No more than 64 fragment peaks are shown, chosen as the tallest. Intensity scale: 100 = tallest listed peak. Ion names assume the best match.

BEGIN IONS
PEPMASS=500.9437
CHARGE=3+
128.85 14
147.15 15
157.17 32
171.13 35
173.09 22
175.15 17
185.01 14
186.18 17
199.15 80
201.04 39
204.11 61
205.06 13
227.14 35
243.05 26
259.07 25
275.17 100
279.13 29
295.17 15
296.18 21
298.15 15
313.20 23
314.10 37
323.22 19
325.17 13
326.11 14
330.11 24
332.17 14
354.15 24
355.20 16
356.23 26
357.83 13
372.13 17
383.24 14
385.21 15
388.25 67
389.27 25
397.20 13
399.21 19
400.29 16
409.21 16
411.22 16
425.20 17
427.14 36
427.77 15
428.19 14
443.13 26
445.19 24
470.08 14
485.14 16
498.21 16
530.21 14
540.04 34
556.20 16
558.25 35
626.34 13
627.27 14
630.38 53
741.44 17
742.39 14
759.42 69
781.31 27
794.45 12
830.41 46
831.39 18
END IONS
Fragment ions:
275.17,y3
199.15,a2
759.42,y7
388.25,y4
204.11,y2
630.38,y6
830.41,y8
427.14,b8-H2O++
227.14,b2
558.25,b5
356.23,b3
389.27,y4 M+1
831.39,y8 M+1
147.15,y1
First choice: LLEDSLAEEILAGK, confident
Modified residues: none
Error: +0.7 ppm
Matched intensity: 41%
Measured neutral mass: 1499.809 Da

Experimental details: The sample was sourced from Trichodesmium erythraeum IMS101. Conditions of this sample: strain: IMS101. Enzymatic digestion was performed using trypsin. The instrument in this experiment was Orbitrap Fusion. Fragment masses are of low resolution, good to about 0.5 m/z.